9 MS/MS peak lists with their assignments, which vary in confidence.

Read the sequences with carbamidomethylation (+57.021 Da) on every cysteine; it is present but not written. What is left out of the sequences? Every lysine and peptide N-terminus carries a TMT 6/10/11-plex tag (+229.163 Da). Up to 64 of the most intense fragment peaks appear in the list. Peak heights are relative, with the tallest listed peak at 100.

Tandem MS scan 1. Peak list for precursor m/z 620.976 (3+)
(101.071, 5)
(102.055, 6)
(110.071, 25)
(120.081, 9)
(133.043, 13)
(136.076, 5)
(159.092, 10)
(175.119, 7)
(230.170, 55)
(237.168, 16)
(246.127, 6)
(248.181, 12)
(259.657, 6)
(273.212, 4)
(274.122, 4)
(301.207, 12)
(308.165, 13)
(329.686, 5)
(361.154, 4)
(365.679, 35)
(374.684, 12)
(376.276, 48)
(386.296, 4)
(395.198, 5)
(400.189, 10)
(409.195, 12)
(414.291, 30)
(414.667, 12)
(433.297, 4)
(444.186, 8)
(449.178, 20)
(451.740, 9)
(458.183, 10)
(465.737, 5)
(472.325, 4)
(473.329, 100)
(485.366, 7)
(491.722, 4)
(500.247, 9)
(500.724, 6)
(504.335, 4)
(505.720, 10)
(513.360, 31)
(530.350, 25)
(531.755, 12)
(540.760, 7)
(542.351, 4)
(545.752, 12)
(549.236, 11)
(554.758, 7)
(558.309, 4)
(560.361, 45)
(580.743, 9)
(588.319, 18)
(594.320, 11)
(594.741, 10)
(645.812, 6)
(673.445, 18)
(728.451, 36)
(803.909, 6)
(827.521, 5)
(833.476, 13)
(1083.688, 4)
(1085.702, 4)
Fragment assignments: C(cam) immonium (133.04), intact tag (230.17), y2²⁺ (237.17), int LC-CO (246.13), int LC (274.12), b3-H3PO4²⁺ (308.17), int SLC (361.15), b4-H3PO4²⁺ (365.68), y1 (376.28), b5-H3PO4²⁺ (409.20), b4²⁺ (414.67), b5-H2O²⁺ (449.18), b5²⁺ (458.18), b6-H3PO4²⁺ (465.74), y2 (473.33), b6-H2O²⁺ (505.72), y3-H2O (542.35), b7-H3PO4²⁺ (545.75), y3 (560.36), precursor-H3PO4³⁺ (588.32), b7²⁺ (594.74), b9-H3PO4²⁺ (645.81), y4 (673.45), y5 (833.48)
Possible identities:
#1 RCS(ph)DSLCLSPK	high, 99%
Theoretical neutral mass: 1859.9041 Da
Backbone bonds with an ion: 7 of 10
Stretches of unproven order: R1-D4

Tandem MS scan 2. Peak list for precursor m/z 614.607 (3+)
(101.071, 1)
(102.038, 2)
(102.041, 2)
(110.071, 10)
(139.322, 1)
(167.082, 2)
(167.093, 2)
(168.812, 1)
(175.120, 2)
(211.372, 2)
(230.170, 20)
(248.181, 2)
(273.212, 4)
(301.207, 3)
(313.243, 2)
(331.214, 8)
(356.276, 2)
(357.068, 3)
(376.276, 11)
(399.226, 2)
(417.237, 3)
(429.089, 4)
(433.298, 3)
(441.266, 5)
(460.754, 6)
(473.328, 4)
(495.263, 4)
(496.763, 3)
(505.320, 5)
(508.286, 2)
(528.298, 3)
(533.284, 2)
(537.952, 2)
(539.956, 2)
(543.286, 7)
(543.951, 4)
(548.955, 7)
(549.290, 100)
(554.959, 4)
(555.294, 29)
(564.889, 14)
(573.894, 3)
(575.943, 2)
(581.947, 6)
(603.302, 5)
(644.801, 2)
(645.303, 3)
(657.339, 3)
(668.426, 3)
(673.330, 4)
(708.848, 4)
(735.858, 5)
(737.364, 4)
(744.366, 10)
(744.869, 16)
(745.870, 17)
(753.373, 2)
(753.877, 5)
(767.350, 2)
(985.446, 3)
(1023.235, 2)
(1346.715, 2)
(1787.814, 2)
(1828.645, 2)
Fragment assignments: intact tag (230.17), a1 (273.21), b1 (301.21), y3²⁺ (331.21), y1 (376.28), y5²⁺ (417.24), b3-H3PO4 (441.27), y6²⁺ (460.75), y7-H3PO4²⁺ (495.26), y2 (505.32), b4-H3PO4 (528.30), precursor-H3PO4³⁺ (581.95), y9-H3PO4²⁺ (603.30), b5-H3PO4 (657.34)
Possible identities:
#1 AAS(ph)SES(ph)SGDREK	medium, 75%
#2 AAS(ph)SESS(ph)GDREK	very low, 20%
Localization is not certain.

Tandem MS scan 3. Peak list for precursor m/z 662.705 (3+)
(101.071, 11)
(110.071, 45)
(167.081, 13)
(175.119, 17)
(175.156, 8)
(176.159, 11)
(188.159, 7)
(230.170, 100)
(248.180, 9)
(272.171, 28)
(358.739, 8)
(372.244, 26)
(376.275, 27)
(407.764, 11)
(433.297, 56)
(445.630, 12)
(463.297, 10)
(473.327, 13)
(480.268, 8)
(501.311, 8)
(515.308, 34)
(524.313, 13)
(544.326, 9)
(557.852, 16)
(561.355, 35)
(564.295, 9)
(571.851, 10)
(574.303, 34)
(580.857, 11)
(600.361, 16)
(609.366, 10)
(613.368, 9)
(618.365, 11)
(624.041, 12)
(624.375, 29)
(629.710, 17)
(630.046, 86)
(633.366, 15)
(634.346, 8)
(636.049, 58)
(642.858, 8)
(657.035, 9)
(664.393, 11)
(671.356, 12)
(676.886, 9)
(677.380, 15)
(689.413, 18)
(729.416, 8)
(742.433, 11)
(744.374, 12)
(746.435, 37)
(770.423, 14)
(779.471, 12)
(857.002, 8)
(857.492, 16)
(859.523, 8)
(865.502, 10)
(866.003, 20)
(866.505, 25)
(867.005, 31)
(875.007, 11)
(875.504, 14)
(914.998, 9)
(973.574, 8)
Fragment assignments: Q immonium (101.07), intact tag (230.17), b3-H3PO4²⁺ (372.24), y1 (376.28), b4-H3PO4²⁺ (407.76), y2 (433.30), b6-H3PO4²⁺ (515.31), y3-NH3 (544.33), y3 (561.36), b6²⁺ (564.30), b7-H3PO4²⁺ (571.85), b8-H3PO4²⁺ (600.36), precursor-H3PO4³⁺ (630.05), precursor-NH3³⁺ (657.04), b9-H3PO4²⁺ (664.39), y4 (689.41), y5-NH3 (729.42), y5 (746.44), y6 (859.52)
Possible identities:
#1 S(ph)KSATNLGQQGK	low, 55%
#2 SKS(ph)ATNLGQQGK	low, 40%
Localization is not certain.

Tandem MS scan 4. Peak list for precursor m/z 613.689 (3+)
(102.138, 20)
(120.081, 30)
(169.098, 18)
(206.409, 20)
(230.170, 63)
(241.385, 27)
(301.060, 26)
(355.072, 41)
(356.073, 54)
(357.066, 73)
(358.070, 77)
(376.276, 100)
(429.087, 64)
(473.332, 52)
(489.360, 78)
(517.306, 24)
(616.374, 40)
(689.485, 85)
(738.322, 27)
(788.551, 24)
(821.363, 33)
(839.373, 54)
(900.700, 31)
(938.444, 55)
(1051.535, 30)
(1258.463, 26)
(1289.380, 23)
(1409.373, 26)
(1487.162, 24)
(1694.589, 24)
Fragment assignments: y1 (376.28), y2 (489.36), y4 (689.49), b4 (738.32), y5 (788.55), b5-H2O (821.36), b5 (839.37), b6 (938.44), b7 (1051.54)
Possible identities:
#1 YDDDTVLVSLLK	high, 99%
Theoretical neutral mass: 1838.0443 Da
Backbone bonds with an ion: 7 of 11
Stretches of unproven order: Y1-D4, S9-L10

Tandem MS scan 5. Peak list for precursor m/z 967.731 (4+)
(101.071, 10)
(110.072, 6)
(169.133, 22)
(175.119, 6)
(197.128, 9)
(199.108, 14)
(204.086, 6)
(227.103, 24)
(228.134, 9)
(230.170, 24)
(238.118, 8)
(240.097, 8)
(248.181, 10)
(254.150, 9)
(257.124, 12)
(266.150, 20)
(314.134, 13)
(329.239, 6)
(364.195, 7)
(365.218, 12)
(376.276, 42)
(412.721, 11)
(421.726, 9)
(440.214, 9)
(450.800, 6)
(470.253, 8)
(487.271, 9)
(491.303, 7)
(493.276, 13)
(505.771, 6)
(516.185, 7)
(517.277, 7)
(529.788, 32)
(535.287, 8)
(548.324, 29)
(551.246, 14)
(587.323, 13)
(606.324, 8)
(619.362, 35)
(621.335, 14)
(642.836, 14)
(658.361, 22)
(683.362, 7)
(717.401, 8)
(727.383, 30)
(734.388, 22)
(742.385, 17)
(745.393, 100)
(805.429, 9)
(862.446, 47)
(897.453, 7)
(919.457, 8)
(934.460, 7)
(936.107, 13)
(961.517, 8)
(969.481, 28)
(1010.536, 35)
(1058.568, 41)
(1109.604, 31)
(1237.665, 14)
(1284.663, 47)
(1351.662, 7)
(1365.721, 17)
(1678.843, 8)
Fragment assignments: Q immonium (101.07), int PV-CO (169.13), int PV (197.13), int PT (199.11), int PE (227.10), int VQ (228.13), intact tag (230.17), int PVG (254.15), int QQ (257.12), y3-NH3²⁺ (266.15), int PTD (314.13), b1 (329.24), int PPAV (365.22), y1 (376.28), int PVGAD (440.21), y2 (491.30), int PPAVQ (493.28), y9²⁺ (529.79), y3 (548.32), b3 (587.32), y4 (619.36), int PPAVQQ (621.34), y11²⁺ (642.84), b4 (658.36), a5 (717.40), b5-H2O (727.38), y5 (734.39), b5 (745.39), y6 (805.43), y7 (862.45), y8 (961.52), b8 (1010.54), y9 (1058.57), b9 (1109.60), b10 (1237.67), y11 (1284.66), b11 (1365.72), b14 (1678.84)
Possible identities:
#1 VEEASPPAVQQPTDPAS(ph)PTVATTPEPVGADAGDK	medium, 70%
#2 VEEASPPAVQQPTDPASPTVATT(ph)PEPVGADAGDK	very low, 10%
#3 VEEASPPAVQQPTDPASPT(ph)VATTPEPVGADAGDK	very low, 5%
#4 VEEASPPAVQQPTDPASPTVAT(ph)TPEPVGADAGDK	very low, 5%
Localization is not certain.

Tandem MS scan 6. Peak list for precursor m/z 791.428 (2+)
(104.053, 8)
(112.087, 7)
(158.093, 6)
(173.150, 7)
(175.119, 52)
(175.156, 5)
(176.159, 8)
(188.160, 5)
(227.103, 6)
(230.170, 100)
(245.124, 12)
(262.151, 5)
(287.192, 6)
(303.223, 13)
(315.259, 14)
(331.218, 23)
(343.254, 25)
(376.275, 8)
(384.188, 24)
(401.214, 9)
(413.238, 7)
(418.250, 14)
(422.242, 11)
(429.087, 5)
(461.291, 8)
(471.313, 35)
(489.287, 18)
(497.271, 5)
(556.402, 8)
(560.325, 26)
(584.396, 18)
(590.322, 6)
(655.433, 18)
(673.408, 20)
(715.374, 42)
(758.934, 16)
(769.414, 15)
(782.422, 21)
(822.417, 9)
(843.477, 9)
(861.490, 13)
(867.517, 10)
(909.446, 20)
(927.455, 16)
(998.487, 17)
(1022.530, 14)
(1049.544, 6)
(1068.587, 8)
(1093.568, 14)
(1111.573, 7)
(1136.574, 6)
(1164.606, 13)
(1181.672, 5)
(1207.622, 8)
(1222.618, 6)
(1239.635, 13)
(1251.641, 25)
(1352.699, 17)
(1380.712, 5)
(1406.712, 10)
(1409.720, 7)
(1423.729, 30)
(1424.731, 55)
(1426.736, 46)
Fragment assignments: M immonium (104.05), R-NH3 immonium (112.09), y1-NH3 (158.09), y1 (175.12), intact tag (230.17), y2-NH3 (245.12), y2 (262.15), a1 (303.22), b1 (331.22), b2 (418.25), a3 (461.29), b3 (489.29), b4 (560.33), y6 (590.32), b5 (673.41), precursor-H2O²⁺ (782.42), y8 (822.42), b7-H2O (843.48), b7 (861.49), y9 (909.45), y10 (1022.53), b9 (1049.54), y11 (1093.57), b10 (1136.57), y12 (1164.61), b11 (1207.62), y13 (1251.64)
Possible identities:
#1 TSAALSTMGSAISR	high, 99%
Theoretical neutral mass: 1580.8395 Da
Backbone bonds with an ion: 13 of 13
Stretches of unproven order: none

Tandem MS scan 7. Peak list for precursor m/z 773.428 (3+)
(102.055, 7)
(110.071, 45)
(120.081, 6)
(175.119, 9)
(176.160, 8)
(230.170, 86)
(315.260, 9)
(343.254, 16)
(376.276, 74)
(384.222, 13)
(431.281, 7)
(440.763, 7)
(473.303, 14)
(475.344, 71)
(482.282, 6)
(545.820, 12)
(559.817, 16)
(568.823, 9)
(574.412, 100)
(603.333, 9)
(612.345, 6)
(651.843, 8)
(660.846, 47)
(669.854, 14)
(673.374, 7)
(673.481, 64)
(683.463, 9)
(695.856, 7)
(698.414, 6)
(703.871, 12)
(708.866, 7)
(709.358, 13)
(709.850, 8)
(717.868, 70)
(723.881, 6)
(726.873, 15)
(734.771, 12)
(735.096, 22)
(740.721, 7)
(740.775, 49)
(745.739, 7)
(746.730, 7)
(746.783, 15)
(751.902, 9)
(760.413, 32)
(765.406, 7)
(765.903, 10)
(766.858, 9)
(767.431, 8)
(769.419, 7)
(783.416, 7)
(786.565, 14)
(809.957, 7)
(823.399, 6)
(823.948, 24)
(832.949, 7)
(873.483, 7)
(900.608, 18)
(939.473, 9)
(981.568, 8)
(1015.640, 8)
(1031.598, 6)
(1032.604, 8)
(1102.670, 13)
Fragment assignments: H immonium (110.07), intact tag (230.17), y1 (376.28), b5-H3PO4²⁺ (384.22), b6-H3PO4²⁺ (440.76), b2 (473.30), y2 (475.34), b8-H3PO4²⁺ (559.82), y3 (574.41), b9-H3PO4²⁺ (603.33), b10-H3PO4²⁺ (660.85), y4 (673.48), b4 (698.41), b11-H3PO4²⁺ (717.87), b11²⁺ (766.86), y5 (786.57), b12²⁺ (823.40), b13-H3PO4²⁺ (823.95), b14-H3PO4²⁺ (873.48), y6 (900.61), b7-H3PO4 (981.57), y7 (1015.64), y8 (1102.67)
Possible identities:
#1 SRPQS(ph)LTHSDNLVVVK	high, 98%
Theoretical neutral mass: 2317.2561 Da
Backbone bonds with an ion: 10 of 15
Stretches of unproven order: S1-R2, P3-Q4, S5-H8

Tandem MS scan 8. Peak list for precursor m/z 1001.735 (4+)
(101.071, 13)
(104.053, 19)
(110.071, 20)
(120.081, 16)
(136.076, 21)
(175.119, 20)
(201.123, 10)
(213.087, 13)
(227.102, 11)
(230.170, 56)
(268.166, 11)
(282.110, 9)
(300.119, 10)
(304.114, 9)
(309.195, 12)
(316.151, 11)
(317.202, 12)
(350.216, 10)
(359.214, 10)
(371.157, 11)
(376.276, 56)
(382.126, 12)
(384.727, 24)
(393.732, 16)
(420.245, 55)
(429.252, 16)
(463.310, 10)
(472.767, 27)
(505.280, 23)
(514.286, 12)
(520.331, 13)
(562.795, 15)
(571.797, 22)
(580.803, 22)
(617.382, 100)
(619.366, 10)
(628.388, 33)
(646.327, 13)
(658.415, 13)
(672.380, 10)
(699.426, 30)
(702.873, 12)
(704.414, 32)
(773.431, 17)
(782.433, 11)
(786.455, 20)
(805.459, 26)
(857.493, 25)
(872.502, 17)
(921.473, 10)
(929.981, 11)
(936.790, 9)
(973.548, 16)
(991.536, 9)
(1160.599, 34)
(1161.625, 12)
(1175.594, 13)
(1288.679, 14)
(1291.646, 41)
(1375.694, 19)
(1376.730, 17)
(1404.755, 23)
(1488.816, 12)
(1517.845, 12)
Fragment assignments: M immonium (104.05), int LS (201.12), int DP (213.09), intact tag (230.17), int PDS-H2O (282.11), int PDS (300.12), int STD (304.11), y4²⁺ (309.20), b1 (317.20), int PDSA (371.16), y1 (376.28), y2 (463.31), y3 (520.33), y4 (617.38), b4 (628.39), b5 (699.43), y5 (704.41), b6 (786.46), y6 (805.46), b7 (857.49), b10 (1160.60), b11 (1291.65), y12-H3PO4 (1375.69)
Possible identities:
#1 SPTIASASTDMIITAENDPDSALSIS(ph)DGETSPGSK	medium, 80%
#2 SPTIASASTDMIITAENDPDSALS(ph)ISDGETSPGSK	very low, 15%
Localization is not certain.

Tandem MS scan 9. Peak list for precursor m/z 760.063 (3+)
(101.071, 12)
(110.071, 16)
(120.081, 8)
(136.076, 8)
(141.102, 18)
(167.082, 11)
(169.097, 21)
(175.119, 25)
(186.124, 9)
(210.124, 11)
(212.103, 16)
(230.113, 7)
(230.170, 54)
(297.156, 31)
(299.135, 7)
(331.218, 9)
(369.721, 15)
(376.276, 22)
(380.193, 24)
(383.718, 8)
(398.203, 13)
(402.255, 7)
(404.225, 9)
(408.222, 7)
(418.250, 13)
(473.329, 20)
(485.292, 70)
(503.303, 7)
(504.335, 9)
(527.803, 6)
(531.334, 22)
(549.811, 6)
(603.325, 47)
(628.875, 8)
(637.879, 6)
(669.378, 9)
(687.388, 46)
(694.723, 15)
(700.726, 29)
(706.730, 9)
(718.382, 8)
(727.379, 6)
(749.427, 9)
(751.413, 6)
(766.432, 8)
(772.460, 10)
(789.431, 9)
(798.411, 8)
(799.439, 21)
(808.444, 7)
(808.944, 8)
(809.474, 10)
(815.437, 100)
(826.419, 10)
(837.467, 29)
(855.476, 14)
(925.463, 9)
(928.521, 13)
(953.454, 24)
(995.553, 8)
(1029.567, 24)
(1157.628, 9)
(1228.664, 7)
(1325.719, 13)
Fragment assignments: Q immonium (101.07), y1 (175.12), intact tag (230.17), int PAQ (297.16), int PNS (299.14), int PAQT (398.20), y3 (404.23), y7²⁺ (408.22), b2 (418.25), b3 (531.33), b5-H3PO4 (687.39), y6 (718.38), y7-NH3 (798.41), y7 (815.44), b7-H3PO4 (855.48), a7 (925.46), y8 (928.52), b7 (953.45), y9 (1029.57), y10 (1157.63), y11 (1228.66), y12 (1325.72)
Possible identities:
#1 STLSS(ph)PAPAQTLPNSITQR	medium, 65%
#2 STLS(ph)SPAPAQTLPNSITQR	very low, 35%
Localization is not certain.

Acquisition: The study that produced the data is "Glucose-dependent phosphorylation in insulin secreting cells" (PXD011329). Sample source (organism): Rattus norvegicus. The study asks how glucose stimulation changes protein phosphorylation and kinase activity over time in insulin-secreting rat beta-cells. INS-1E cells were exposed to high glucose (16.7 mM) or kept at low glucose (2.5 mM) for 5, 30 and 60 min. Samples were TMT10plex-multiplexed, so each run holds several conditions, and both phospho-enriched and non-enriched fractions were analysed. RIPA lysis, TCEP reduction, iodoacetamide alkylation, methanol/chloroform precipitation, trypsin/LysC digestion, TMT10plex labelling and pooling, TiO2 phosphopeptide enrichment; nano RP-LC MS/MS on an LTQ Orbitrap Elite with C18 PepMap columns. Digestion enzyme: trypsin. The instrument was LTQ Orbitrap Elite.